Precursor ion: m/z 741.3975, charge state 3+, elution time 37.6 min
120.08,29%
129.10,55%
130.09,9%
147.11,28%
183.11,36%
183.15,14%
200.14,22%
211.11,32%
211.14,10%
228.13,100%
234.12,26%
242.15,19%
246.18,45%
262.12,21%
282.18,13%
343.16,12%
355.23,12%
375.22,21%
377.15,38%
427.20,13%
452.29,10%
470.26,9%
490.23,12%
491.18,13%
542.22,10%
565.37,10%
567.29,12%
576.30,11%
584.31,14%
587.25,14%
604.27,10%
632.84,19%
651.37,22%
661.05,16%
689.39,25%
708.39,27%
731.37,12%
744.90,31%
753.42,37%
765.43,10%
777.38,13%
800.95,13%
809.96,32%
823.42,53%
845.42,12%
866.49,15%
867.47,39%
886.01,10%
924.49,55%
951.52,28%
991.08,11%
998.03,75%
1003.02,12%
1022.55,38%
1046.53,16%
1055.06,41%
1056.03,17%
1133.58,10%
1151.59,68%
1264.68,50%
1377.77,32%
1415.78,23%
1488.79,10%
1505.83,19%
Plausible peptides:
1. INFNDIQLIEAKGDYIEVK (0.99)
Elemental formula: C101H160N24O32
Intensity explained: 77%
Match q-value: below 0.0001
Species: Cellulophaga lytica
Order taken from the database: F3-N4, G13-D14, Y15-I16
Explained peaks: 228.13 [b2], 998.03 [y17++], 1151.59 [y10], 129.10 [y1-H2O], 823.42 [y7], 1264.68 [y11], 246.18 [y2], 1055.06 [y18++], 867.47 [y15++], 377.15 [internal FND], 1022.55 [y9], 753.42 [y13++], 809.96 [y14++], 211.11 [b2-NH3], 1377.77 [y12], 744.90 [y13-NH3++], 120.08 [immonium F], 147.11 [y1], 951.52 [y8], 234.12 [internal NF-CO], 689.39 [y12++], 200.14 [a2], 651.37 [y5], 375.22 [y3], 262.12 [internal NF], 242.15 [internal IQ], 1505.83 [y13], 632.84 [y11++], 1046.53 [y18-NH3++], 587.25 [b5-NH3], 800.95 [y14-H2O++], 490.23 [internal FNDI], 355.23 [internal IQL], 845.42 [b7], 343.16 [internal NDI], 567.29 [y10-H2O++], 576.30 [y10++], 604.27 [b5], 1133.58 [y10-H2O], 1488.79 [y13-NH3], 470.26 [internal DIQL], 130.09 [y1-NH3]

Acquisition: Species listed for the study: Cellulophaga lytica and Pseudosulfitobacter pseudonitzschiae. The digest was prepared with trypsin. Tandem mass spectra were obtained on Orbitrap Exploris 480 by means of HCD fragmentation.